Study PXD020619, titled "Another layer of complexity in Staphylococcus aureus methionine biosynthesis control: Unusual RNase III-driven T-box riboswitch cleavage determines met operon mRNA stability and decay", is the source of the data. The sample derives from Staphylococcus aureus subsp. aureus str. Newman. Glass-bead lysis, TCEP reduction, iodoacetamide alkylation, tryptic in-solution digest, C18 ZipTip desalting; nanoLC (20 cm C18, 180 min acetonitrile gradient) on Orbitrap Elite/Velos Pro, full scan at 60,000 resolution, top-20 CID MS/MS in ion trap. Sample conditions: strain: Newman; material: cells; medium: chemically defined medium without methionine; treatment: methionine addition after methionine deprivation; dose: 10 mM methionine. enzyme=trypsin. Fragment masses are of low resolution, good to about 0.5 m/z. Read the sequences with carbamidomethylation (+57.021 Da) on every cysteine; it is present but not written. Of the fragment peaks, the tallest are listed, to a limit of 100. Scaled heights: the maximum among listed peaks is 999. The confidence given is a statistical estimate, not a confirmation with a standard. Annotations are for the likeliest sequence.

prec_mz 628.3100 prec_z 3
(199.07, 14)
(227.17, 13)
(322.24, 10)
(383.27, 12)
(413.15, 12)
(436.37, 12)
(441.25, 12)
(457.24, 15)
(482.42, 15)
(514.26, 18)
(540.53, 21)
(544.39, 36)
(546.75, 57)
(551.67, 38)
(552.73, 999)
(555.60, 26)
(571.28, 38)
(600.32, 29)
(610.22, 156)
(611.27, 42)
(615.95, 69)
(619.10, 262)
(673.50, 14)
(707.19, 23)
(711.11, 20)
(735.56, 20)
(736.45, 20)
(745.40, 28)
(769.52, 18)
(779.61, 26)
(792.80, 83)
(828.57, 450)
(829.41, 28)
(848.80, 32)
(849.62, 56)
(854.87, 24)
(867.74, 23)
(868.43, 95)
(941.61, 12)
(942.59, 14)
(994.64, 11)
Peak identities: 735.56 -> y12++, 792.80 -> y13++, 849.62 -> y14++, 828.57 -> b7, 868.43 -> b15++, 610.22 -> y5-NH3, 611.27 -> y5-NH3 13C, 829.41 -> b7 13C
Candidates, best first:
1) ANIDYK[+8.0142]DIADEIR[+10.0083]EAE, 0.99
Modifications: a heavy SILAC label on K6 and a heavy SILAC label on R13 | Chemical formula: C67[13C]12H125N15[15N]6O31 | Calculated mass: 1881.9075 Da | Precursor error: +0.4 ppm | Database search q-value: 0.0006